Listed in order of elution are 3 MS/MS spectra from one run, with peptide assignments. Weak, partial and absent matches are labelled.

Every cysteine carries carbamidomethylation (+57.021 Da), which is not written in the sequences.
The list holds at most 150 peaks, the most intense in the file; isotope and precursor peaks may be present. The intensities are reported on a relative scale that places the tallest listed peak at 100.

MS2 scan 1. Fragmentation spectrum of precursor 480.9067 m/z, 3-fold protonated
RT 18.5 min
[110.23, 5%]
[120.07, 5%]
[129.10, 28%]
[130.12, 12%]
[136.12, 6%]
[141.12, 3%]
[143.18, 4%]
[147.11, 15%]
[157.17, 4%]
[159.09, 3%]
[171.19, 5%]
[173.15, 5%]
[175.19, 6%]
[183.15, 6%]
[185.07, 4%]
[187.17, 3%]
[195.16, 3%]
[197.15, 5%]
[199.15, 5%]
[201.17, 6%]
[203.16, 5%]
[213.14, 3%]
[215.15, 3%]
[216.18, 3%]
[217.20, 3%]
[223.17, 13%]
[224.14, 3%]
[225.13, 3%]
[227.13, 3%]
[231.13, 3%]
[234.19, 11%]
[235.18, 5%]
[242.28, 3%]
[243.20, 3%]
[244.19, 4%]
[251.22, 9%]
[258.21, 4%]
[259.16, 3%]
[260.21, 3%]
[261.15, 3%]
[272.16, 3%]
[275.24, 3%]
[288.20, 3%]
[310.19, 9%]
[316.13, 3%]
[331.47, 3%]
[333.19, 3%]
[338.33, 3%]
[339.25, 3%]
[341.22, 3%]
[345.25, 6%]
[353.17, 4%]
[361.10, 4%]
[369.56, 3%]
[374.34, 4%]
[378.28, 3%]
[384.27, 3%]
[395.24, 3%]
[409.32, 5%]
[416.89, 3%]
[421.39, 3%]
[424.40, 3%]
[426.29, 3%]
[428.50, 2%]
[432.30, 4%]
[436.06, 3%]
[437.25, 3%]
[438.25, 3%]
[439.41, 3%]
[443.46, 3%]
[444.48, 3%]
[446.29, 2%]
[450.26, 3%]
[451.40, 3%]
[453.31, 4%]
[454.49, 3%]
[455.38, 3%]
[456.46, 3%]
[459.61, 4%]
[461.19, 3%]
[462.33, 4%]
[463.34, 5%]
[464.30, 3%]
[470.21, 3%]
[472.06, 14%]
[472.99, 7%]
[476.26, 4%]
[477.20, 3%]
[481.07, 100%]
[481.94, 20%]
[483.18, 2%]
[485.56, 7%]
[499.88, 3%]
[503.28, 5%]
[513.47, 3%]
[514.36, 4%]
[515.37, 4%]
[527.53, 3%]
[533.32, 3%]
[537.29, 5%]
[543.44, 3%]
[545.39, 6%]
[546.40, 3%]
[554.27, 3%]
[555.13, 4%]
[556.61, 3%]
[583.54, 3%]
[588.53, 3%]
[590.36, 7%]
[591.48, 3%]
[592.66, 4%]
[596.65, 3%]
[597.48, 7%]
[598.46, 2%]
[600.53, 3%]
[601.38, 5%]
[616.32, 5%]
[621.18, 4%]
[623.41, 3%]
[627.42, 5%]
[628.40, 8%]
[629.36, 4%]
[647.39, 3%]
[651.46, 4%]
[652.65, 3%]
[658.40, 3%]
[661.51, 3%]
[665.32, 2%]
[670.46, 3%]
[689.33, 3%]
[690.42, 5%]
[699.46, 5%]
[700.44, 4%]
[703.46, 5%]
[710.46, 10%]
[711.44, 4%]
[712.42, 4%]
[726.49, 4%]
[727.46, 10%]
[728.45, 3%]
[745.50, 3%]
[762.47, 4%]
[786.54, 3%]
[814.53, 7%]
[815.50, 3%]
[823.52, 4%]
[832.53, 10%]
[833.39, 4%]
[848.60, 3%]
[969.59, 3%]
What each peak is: none
Proposed peptide: no reliable match

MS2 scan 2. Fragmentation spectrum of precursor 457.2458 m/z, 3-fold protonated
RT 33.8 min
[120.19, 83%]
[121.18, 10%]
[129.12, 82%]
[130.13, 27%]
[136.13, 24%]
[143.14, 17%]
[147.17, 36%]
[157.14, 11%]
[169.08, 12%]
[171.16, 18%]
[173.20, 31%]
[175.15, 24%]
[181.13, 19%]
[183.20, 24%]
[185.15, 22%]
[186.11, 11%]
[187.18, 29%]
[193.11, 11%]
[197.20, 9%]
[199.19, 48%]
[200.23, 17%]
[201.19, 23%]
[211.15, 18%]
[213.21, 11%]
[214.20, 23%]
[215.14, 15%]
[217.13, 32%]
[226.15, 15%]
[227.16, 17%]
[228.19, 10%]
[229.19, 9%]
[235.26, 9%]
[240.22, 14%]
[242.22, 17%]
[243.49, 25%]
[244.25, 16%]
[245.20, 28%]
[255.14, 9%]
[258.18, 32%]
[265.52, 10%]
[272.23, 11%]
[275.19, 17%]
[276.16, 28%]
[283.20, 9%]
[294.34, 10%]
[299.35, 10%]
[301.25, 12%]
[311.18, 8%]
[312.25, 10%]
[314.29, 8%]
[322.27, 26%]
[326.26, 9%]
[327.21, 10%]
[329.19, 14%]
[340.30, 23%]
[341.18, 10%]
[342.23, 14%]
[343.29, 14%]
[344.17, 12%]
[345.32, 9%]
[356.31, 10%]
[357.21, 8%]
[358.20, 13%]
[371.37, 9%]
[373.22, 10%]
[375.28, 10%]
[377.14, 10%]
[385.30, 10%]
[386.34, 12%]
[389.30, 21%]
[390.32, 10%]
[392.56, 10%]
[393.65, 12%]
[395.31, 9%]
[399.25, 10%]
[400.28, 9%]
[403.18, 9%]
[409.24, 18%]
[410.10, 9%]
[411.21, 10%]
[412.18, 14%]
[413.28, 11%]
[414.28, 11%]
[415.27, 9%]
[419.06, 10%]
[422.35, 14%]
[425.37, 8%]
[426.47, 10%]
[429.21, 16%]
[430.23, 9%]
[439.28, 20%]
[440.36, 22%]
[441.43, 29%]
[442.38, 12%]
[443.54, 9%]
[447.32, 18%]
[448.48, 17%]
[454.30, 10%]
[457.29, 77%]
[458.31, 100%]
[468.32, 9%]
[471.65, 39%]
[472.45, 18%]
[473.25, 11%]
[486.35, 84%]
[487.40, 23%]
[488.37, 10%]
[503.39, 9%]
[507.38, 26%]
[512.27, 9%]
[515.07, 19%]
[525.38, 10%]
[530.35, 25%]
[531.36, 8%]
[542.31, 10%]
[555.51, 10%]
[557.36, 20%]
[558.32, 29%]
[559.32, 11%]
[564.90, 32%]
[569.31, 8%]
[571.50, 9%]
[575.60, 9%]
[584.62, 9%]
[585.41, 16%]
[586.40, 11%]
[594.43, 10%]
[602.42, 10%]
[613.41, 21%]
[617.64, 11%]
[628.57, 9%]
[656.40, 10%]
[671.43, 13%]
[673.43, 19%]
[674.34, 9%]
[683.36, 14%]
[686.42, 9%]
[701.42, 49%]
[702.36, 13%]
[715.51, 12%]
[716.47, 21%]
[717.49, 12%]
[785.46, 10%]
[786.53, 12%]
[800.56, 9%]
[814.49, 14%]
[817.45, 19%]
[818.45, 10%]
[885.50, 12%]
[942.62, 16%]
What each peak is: Y immonium at 136.13, y1 at 175.15, y3++ at 187.18, y2 at 272.23, b2 at 301.25, b3 at 358.20, y3 at 373.22, y5 or b5 at 585.41, b6 at 656.40, y7 or b7 at 785.46
Proposed peptide: HYGINAELVTPR (65%)

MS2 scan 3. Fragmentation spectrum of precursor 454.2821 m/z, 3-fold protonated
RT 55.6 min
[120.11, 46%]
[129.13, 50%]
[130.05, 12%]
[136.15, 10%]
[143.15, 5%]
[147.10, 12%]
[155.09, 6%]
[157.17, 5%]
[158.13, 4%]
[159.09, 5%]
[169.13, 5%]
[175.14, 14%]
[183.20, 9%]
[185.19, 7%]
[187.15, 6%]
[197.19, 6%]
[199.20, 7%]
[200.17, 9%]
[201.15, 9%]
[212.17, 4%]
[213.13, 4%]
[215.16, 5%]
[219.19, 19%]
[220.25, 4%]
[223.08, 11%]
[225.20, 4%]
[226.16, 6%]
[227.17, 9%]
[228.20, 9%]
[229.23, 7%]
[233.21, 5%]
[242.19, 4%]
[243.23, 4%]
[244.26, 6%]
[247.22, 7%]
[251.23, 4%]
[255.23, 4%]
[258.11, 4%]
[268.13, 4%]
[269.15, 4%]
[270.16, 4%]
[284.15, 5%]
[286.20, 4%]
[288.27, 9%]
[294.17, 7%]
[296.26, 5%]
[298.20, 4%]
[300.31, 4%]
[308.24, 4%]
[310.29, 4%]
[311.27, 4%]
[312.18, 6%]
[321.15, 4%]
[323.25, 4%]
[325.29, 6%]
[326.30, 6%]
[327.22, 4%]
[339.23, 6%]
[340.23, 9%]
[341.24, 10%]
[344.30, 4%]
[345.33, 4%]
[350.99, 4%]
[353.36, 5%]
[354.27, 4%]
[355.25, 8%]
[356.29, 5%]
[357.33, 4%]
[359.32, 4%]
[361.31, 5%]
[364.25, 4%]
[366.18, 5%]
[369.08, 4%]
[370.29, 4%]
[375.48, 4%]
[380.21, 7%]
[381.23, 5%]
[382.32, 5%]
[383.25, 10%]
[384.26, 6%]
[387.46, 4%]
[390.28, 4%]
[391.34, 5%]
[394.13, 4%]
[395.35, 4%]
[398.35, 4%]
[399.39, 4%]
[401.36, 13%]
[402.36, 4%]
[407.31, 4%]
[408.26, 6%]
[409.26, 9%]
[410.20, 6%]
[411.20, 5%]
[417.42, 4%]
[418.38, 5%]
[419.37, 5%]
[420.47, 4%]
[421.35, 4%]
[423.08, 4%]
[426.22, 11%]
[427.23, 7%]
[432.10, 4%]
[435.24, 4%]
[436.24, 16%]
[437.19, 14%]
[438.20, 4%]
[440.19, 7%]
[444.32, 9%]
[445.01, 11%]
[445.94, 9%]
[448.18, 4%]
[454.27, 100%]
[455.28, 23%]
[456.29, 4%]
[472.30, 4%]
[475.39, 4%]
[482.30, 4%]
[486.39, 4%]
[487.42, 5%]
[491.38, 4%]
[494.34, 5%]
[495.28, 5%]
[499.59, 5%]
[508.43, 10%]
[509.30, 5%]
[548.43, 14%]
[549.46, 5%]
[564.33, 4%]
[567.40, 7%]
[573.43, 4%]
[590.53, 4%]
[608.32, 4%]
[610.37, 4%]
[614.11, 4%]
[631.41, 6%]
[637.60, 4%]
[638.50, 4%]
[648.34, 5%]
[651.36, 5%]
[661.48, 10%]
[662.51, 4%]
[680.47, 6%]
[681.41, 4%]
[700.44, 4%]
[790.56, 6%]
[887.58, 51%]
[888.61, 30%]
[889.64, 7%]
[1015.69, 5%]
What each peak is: F immonium at 120.11, y1-H2O at 157.17, y1 at 175.14, a2 at 219.19, b2 at 247.22, b5++ at 286.20, y2 at 288.27, y3 at 401.36, y3 iso1 at 402.36, b7++ at 407.31, y7++ at 444.32, y8++ at 508.43, y4 at 548.43, y4 iso1 at 549.46, y10++ at 631.41, y5 at 661.48, y5 iso1 at 662.51, b6 at 700.44, y6 at 790.56, y7 at 887.58, y7 iso1 at 888.61, y8 at 1015.69
Proposed peptide: VFVKPEIFILR (99%)
Bond coverage: 10 of 10
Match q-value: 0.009
Source protein: procollagen-proline 4-dioxygenase (A0A913YFL1)
Residues the ladder does not order: none

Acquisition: Taxonomy: Exaiptasia diaphana. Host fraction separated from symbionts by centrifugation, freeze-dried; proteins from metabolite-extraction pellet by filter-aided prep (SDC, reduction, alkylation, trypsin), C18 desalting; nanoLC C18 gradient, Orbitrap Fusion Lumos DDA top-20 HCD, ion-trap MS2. The digest was prepared with trypsin. The instrument was Orbitrap Fusion Lumos, and the fragmentation method was HCD. MS2 resolution: low (0.5 m/z tolerance).